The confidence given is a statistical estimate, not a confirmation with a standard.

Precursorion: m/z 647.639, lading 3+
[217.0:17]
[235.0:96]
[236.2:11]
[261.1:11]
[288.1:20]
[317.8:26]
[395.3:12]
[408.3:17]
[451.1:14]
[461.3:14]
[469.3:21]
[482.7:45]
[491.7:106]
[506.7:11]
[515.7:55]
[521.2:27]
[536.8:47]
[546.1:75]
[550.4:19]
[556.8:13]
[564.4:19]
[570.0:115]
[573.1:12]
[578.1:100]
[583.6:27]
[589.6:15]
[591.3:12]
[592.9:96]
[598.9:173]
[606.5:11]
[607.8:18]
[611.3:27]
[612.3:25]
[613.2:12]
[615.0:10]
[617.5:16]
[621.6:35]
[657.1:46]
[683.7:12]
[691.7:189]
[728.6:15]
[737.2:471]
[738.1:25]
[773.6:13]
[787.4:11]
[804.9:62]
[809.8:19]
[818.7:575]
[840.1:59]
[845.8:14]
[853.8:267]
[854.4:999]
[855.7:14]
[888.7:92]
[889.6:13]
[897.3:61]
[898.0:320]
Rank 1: RNHILYSNRSAC[+57.0215]YASE
Conf.: very strong, 99%
Mods: carbamidomethylation on C12 | Chemical formula: C81H125N27O27S | Share of listed intensity explained: 45% | Backbone bonds with an ion: 9 of 15 | Protein: Heat shock protein sti1 homolog (sti1, Q9USI5) | Position in protein: 34-49 | Species: Schizosaccharomyces pombe
Peak identities:
[217.0:17] none
[235.0:96] y2+
[236.2:11] none
[261.1:11] none
[288.1:20] none
[317.8:26] b5++
[395.3:12] none
[408.3:17] none
[451.1:14] none
[461.3:14] none
[469.3:21] y4+
[482.7:45] none
[491.7:106] b12+++
[506.7:11] none
[515.7:55] none
[521.2:27] b4+
[536.8:47] none
[546.1:75] none
[550.4:19] none
[556.8:13] none
[564.4:19] none
[570.0:115] b14+++
[573.1:12] none
[578.1:100] b9++
[583.6:27] none
[589.6:15] none
[591.3:12] none
[592.9:96] none
[598.9:173] b15+++
[606.5:11] none
[607.8:18] none
[611.3:27] y5-H2O+
[612.3:25] none
[613.2:12] none
[615.0:10] none
[617.5:16] none
[621.6:35] b10++
[657.1:46] b11++
[683.7:12] none
[691.7:189] none
[728.6:15] none
[737.2:471] b12++
[738.1:25] none
[773.6:13] none
[787.4:11] none
[804.9:62] none
[809.8:19] none
[818.7:575] b13++
[840.1:59] none
[845.8:14] none
[853.8:267] b14++
[854.4:999] none
[855.7:14] none
[888.7:92] none
[889.6:13] none
[897.3:61] none
[898.0:320] none

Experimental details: Taxon: Schizosaccharomyces pombe OY26. Cells lysed in RIPA with protease inhibitors, short in-gel run on 4-12% Bis-Tris gel, reduction/alkylation, in-gel digestion (AspN or GluC, 16 h), C18 StageTip desalting; nanoLC C18 110 min gradient, Orbitrap Elite, top-20 CID in ion trap. Sample details: strain: oy26; material: whole cell lysate; extract: in-gel digest with GluC. Protein digestion was performed with Glu-C. Peptides were fragmented with CID and the spectra were recorded on LTQ Orbitrap Elite. Low-resolution MS/MS; allow 0.5 m/z on fragment masses.